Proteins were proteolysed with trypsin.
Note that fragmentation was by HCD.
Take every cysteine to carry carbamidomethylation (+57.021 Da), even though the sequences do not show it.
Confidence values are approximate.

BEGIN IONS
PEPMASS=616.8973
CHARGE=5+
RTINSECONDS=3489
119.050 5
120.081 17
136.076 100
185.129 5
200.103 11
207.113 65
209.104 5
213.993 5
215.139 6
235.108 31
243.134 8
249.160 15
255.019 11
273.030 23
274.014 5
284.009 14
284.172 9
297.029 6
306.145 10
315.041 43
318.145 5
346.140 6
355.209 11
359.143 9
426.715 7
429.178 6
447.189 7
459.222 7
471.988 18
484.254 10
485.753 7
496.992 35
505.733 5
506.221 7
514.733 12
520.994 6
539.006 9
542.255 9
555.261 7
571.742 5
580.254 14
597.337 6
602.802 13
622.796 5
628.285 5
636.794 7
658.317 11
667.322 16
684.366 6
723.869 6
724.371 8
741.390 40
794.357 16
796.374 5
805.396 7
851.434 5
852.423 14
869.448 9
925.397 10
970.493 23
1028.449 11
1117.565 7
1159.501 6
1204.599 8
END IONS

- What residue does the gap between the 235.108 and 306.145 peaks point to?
  The distance between the peaks is 71.037, which fits the residue mass of alanine (A), 71.037.

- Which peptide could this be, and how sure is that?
    AYAANSHQGQMLAQYIESFTQGSIEAHK (confidence 99%)

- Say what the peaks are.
  284.17 (y2), 355.21 (y3), 484.25 (y4), 597.34 (y5), 684.37 (y6), 741.39 (y7), 869.45 (y8), 970.49 (y9), 485.75 (y9(2+)), 1117.57 (y10), 1204.60 (y11), 602.80 (y11(2+)), 667.32 (y12(2+)), 723.87 (y13(2+)), 805.40 (y14(2+)), 235.11 (b2), 306.15 (b3), 1028.45 (b10), 514.73 (b10(2+)), 1159.50 (b11), 580.25 (b11(2+)), 636.79 (b12(2+)), 724.37 (y7-NH3), 851.43 (y8-H2O), 852.42 (y8-NH3), 426.72 (y8-NH3(2+)), 658.32 (y12-H2O(2+)), 505.73 (b10-H2O(2+)), 506.22 (b10-NH3(2+)), 571.74 (b11-NH3(2+)), 628.29 (b12-NH3(2+)), 207.11 (a2), 185.13 (internal-LA), 200.10 (internal-AQ), 209.10 (internal-AH), 215.14 (internal-IE-CO), 243.13 (internal-IE), 120.08 (F immonium), 136.08 (Y immonium)

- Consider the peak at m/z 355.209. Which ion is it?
  m/z 355.209 is y3: the last 3 residues (AHK), charge 1+.

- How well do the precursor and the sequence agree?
  The error is +1.4 ppm, given a calculated m/z of 616.8964.